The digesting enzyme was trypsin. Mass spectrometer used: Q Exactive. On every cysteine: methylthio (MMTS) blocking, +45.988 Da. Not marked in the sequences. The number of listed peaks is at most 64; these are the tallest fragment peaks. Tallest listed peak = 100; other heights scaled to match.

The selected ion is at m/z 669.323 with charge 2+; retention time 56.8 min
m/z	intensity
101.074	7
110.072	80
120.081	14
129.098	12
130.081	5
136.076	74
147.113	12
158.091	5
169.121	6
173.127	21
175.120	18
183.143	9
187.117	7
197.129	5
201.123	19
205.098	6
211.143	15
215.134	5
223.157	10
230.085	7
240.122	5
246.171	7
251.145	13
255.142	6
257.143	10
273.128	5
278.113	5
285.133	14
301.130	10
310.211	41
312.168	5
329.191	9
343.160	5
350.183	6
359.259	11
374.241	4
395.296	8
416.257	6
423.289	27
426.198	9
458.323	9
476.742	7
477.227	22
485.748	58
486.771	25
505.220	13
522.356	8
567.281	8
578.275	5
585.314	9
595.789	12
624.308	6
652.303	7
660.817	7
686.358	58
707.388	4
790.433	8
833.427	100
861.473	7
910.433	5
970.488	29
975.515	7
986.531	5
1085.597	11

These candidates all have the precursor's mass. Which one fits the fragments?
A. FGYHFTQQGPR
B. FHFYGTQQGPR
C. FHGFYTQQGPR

Choice A, FGYHFTQQGPR.

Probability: 0.99
Peak annotations: [(110.072, "imm. H"), (120.081, "imm. F"), (136.076, "imm. Y"), (158.091, "y1-NH3"), (175.120, "y1"), (205.098, "b2"), (255.142, "y2-NH3"), (285.133, "int HF"), (301.130, "int YH"), (312.168, "y3-NH3"), (329.191, "y3"), (476.742, "y8-H2O(2+)"), (477.227, "y8-NH3(2+)"), (485.748, "y8(2+)"), (505.220, "b4"), (567.281, "y9(2+)"), (585.314, "y5"), (595.789, "y10(2+)"), (660.817, "precursor-NH3(2+)"), (686.358, "y6"), (833.427, "y7"), (970.488, "y8")]